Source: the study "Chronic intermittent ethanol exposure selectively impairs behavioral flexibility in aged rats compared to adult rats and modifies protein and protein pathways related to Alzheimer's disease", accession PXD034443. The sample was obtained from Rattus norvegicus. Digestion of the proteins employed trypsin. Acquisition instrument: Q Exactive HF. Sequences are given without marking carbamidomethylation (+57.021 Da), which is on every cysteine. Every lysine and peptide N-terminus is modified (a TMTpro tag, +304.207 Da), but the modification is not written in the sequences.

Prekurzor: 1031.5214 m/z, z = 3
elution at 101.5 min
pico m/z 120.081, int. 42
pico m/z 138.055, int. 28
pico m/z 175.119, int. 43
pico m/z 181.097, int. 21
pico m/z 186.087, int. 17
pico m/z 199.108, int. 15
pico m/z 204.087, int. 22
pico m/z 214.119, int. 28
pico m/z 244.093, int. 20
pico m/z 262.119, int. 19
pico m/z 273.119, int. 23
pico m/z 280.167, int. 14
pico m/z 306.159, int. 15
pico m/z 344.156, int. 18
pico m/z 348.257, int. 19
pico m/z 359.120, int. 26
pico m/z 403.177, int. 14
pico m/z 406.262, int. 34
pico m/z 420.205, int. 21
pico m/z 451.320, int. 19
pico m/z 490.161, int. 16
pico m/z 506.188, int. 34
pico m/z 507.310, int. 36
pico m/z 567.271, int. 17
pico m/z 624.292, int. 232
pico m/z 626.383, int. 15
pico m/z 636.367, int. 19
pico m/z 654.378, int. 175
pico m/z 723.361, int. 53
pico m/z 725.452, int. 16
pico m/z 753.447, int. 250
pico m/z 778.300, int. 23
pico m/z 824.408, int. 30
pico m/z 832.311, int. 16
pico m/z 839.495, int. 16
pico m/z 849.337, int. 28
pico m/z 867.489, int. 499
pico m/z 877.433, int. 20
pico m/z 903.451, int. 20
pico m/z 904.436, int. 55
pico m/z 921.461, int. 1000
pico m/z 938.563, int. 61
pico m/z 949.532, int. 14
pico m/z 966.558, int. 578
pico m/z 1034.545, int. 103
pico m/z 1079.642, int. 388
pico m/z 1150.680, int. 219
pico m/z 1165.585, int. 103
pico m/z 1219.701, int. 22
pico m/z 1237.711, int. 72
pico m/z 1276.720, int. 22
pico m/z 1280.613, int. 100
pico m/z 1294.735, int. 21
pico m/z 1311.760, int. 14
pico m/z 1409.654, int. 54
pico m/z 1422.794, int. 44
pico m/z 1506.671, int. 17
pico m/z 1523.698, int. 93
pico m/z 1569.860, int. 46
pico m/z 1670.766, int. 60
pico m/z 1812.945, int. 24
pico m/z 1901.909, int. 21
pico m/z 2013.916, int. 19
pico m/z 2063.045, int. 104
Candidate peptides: {"TTFVNVIASGQFNEDMIPTVGFNMR": 0.99}
Mods: only the fixed ones | Molecular formula: C131[13C]7H215N33[15N]2O41S2 | Theoretical neutral mass: 3091.5432 Da | Share of listed intensity explained: 94% | Bonds covered: 24 of 24 | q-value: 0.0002 | Observed mass: 3091.542 Da
Identified fragments: 175.119 is y(1)+ | 306.159 is y(2)+ | 420.205 is y(3)+ | 567.271 is y(4)+ | 624.292 is y(5)+ | 723.361 is y(6)+ | 824.408 is y(7)+ | 921.461 is y(8)+ | 1034.545 is y(9)+ | 1165.585 is y(10)+ | 1280.613 is y(11)+ | 1409.654 is y(12)+ | 1523.698 is y(13)+ | 1670.766 is y(14)+ | 2013.916 is y(18)+ | 406.262 is b(1)+ | 507.310 is b(2)+ | 654.378 is b(3)+ | 753.447 is b(4)+ | 867.489 is b(5)+ | 966.558 is b(6)+ | 1079.642 is b(7)+ | 1150.680 is b(8)+ | 1237.711 is b(9)+ | 1294.735 is b(10)+ | 1422.794 is b(11)+ | 1569.860 is b(12)+ | 1812.945 is b(14)+ | 403.177 is y(3)-NH3+ | 903.451 is y(8)-H2O+ | 904.436 is y(8)-NH3+ | 1506.671 is y(13)-NH3+ | 636.367 is b(3)-H2O+ | 949.532 is b(6)-NH3+ | 1219.701 is b(9)-H2O+ | 1276.720 is b(10)-H2O+ | 626.383 is a(3)+ | 725.452 is a(4)+ | 839.495 is a(5)+ | 938.563 is a(6)+ | 181.097 is internal PT-H2O | 186.087 is internal GQ | 199.108 is internal PT | 214.119 is internal VN | 244.093 is internal NE | 262.119 is internal FN | 273.119 is internal SGQ | 344.156 is internal ASGQ | 359.120 is internal NED | 490.161 is internal NEDM | 506.188 is internal FNED | 120.081 is Imm-F